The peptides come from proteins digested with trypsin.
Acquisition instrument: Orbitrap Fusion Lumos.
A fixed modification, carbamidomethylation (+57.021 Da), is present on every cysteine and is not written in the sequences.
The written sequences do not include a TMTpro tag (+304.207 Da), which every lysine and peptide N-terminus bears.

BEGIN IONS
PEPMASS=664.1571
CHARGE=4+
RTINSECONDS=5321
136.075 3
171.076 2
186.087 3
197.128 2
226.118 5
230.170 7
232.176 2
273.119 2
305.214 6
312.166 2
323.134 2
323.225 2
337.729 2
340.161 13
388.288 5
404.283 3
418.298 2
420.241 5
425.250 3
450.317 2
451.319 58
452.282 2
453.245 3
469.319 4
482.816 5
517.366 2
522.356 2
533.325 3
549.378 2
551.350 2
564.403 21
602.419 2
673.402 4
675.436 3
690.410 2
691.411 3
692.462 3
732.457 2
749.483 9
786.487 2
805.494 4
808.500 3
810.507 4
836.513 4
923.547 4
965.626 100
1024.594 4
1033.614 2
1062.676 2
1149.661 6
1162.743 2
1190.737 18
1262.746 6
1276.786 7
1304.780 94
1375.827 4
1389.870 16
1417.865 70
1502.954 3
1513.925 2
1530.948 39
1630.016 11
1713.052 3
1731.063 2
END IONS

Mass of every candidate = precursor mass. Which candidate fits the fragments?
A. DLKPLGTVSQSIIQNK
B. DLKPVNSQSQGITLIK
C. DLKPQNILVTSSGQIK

The peptide is DLKPQNILVTSSGQIK (C). The b and y ions that match come to 5 for A, 6 for B and 17 for C.

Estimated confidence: 99%
Assigned peaks:
186.09	internal GQ
226.12	internal PQ
273.12	internal SGQ
305.21	intact tag
340.16	internal PQN
420.24	b1+
451.32	y1+
453.25	internal PQNI
533.33	b2+
564.40	y2+
675.44	y3-NH3+
692.46	y3+
732.46	y4-NH3+
749.48	y4+
836.51	y5+
923.55	y6+
965.63	b3+
1024.59	y7+
1062.68	b4+
1162.74	a5+
1190.74	b5+
1276.79	a6+
1304.78	b6+
1389.87	a7+
1417.87	b7+
1502.95	a8+
1513.93	b8-NH3+
1530.95	b8+
1630.02	b9+
1713.05	b10-H2O+
1731.06	b10+